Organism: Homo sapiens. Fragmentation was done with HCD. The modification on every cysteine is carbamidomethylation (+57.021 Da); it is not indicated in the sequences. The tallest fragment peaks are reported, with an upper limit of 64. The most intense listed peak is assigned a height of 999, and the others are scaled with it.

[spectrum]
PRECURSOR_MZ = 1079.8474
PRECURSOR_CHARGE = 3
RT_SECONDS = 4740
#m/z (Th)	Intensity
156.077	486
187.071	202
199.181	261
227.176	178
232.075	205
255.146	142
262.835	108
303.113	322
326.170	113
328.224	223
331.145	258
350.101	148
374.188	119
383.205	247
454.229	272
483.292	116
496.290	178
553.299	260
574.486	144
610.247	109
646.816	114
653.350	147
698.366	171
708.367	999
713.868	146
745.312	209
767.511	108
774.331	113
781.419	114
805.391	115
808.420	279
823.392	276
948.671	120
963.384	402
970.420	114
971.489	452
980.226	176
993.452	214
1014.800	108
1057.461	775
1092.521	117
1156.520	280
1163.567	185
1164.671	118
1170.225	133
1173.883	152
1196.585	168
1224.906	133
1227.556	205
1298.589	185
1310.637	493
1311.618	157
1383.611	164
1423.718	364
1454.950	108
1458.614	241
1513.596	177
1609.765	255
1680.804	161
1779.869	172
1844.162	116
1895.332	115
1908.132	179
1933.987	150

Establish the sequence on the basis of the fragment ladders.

Precursor m/z 1079.8474, charge 3+, neutral mass 3236.520 Da.

y ladder, read from the C-terminal end, beginning with water plus a proton (19.018):
y1 156.077: +137.059 = H
y2 255.146: +99.069 = V
y3 383.205: +128.059 = Q
y4 496.290: +113.085 = L/I
y6 708.367: +212.077 = a gap that may be D + P (this step gives no order)
y7 823.392: +115.025 = D
y8 970.420: +147.028 = M(+15.99)
y9 1057.461: +87.041 = S
y10 1156.520: +99.059 = V
y11 1227.556: +71.036 = A
y12 1298.589: +71.033 = A
y13 1458.614: +160.025 = C(+57.02)
How far from the last y ion to MH+? 1778.91 = an unread stretch

From the N-terminus, the b series, with one proton (1.007) as its origin:
b2 227.176: +226.169 = maybe L/I + L/I
b3 328.224: +101.048 = T
b? 808.420: +480.196 = an unread stretch
b? 971.489: +163.069 = Y
b? 1196.585: +225.096 = a gap that may be P + Q (this step gives no order)
b? 1310.637: +114.052 = maybe N, or G + G
b? 1423.718: +113.081 = L/I
b? 1609.765: +186.047 = a gap that may be A + D, or E + G (this step gives no order)
b? 1680.804: +71.039 = A
b? 1779.869: +99.065 = V

That gives {226.169}T{480.196}Y{225.096}{114.052}L{186.047}AVCAAVSM(ox)D{212.077}LQVH; these steps do not settle the rest. Leu and Ile weigh the same, so both are written L.

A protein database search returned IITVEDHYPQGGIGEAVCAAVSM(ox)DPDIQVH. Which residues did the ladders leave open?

226.169: II, 226.168 by calculation
480.196: VEDH, 480.197 by calculation
225.096: PQ, 225.111 by calculation
114.052: GG, 114.043 by calculation
186.047: GE, 186.064 by calculation
212.077: PD, 212.080 by calculation
Whole peptide: calculated 3236.512 Da, measured 3236.520.

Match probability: 0.99
Fragment ions:
y1+ 156.077
y2+ 255.146
y3+ 383.205
y4+ 496.290
y6+ 708.367
y7+ 823.392
y8+ 970.420
y9+ 1057.461
y10+ 1156.520
y11+ 1227.556
y12+ 1298.589
y13+ 1458.614
b2+ 227.176
b3+ 328.224
b7+ 808.420
b8+ 971.489
b10+ 1196.585
b12+ 1310.637
b13+ 1423.718
b15+ 1609.765
b15++ 805.391
b16+ 1680.804
b17+ 1779.869
y10-CH4SO+ 1092.521
y11-CH4SO+ 1163.567
b6-H2O+ 653.350
b12-H2O++ 646.816
a2+ 199.181
internal GE 187.071
internal CA 232.075
internal CAA 303.113
internal PDI 326.170
internal AVC 331.145
internal SM(ox)D 350.101
internal PDIQ 454.229
internal PDIQV 553.299